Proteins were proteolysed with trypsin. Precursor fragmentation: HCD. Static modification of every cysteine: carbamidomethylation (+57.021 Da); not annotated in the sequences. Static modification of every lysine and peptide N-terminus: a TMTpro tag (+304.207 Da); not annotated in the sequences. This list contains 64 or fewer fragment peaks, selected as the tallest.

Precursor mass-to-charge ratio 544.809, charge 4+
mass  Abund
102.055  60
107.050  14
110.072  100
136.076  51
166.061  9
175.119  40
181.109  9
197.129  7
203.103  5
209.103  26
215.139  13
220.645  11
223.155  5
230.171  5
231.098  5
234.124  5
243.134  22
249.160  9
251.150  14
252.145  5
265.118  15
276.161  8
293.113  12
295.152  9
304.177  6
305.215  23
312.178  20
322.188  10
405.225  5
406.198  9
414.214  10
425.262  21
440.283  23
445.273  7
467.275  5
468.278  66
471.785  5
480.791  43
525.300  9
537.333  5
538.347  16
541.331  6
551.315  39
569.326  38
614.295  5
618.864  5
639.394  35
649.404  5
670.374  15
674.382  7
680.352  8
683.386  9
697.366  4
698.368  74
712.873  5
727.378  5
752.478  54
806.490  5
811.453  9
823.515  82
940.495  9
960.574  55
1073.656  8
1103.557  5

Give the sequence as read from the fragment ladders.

Converting the precursor at m/z 544.809 (4+) to neutral mass gives 2175.207 Da.

The y ions, taken from the C-terminus, build up from water plus a proton (19.018):
y1 175.119: +156.101 = R
y2 312.178: +137.059 = H
y3 425.262: +113.084 = L/I
y4 538.347: +113.085 = L/I
y5 639.394: +101.047 = T
y6 752.478: +113.084 = L/I
y7 823.515: +71.037 = A
y8 960.574: +137.059 = H
y9 1073.656: +113.082 = L/I
MH+ exceeds the last y ion by 1102.56, corresponding to a gap of unknown composition

From the N-terminus, the b series, with one proton (1.007) as its origin:
b1 468.278: +467.271 = Y with the terminal +304.21
b2 569.326: +101.048 = T
b3 698.368: +129.042 = E
b4 811.453: +113.085 = L/I
b5 940.495: +129.042 = E
b6 1103.557: +163.062 = Y

Match: YTELEYIHALTLLHR, calculated mass 2175.201 Da. The masses do not tell L from I, so that choice is not read from the ladders.

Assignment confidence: 99%
Labelled peaks: E immonium = 102.055, H immonium = 110.072, Y immonium = 136.076, y1 = 175.119, int. HA-CO = 181.109, int. LT-H2O = 197.129, int. TE-CO = 203.103, int. HA = 209.103, int. LT = 215.139, int. IH-CO = 223.155, int. TE = 231.098, int. EL = 243.134, int. IH = 251.150, int. EY-CO = 265.118, int. EY = 293.113, y2-NH3 = 295.152, intact tag = 305.215, y2 = 312.178, int. IHA = 322.188, int. LEY = 406.198, int. YIH = 414.214, y3 = 425.262, a1 = 440.283, b1 = 468.278, y8-H2O++ = 471.785, y8++ = 480.791, y9++ = 537.333, y4 = 538.347, a2 = 541.331, b2-H2O = 551.315, b2 = 569.326, y10++ = 618.864, y5 = 639.394, a3 = 670.374, y11-H2O++ = 674.382, b3-H2O = 680.352, y11++ = 683.386, b3 = 698.368, b9++ = 712.873, y6 = 752.478, y7-NH3 = 806.490, b4 = 811.453, y7 = 823.515, b5 = 940.495, y8 = 960.574, y9 = 1073.656, b6 = 1103.557